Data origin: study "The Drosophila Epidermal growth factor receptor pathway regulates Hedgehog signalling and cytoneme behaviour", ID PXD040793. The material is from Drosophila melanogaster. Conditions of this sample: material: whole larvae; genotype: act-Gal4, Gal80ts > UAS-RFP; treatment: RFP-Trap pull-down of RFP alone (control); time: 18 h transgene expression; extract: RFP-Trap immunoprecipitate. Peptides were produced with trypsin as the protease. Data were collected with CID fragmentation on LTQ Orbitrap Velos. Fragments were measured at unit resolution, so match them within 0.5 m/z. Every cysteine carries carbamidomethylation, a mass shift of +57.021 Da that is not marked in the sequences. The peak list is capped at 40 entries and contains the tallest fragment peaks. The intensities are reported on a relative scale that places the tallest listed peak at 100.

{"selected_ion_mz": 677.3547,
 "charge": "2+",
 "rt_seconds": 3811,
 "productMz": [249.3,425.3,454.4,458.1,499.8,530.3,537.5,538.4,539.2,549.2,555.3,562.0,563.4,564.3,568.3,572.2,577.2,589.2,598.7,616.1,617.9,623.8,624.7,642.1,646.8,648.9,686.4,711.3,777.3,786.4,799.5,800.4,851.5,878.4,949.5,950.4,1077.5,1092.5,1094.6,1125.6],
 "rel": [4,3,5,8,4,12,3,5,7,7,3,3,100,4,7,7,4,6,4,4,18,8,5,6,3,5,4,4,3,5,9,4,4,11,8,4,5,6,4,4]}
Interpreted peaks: 458.1 (y4+); 555.3 (y5-NH3+); 563.4 (y10++); 568.3 (b5+); 572.2 (y5+); 786.4 (y7+); 878.4 (b8-H2O+); 1094.6 (a10+); 1125.6 (y10+)
Peptide: VEPELITNPEGR
Confidence in the match: very likely
Elemental formula: C58H96N16O21 | Intensity explained: 47% | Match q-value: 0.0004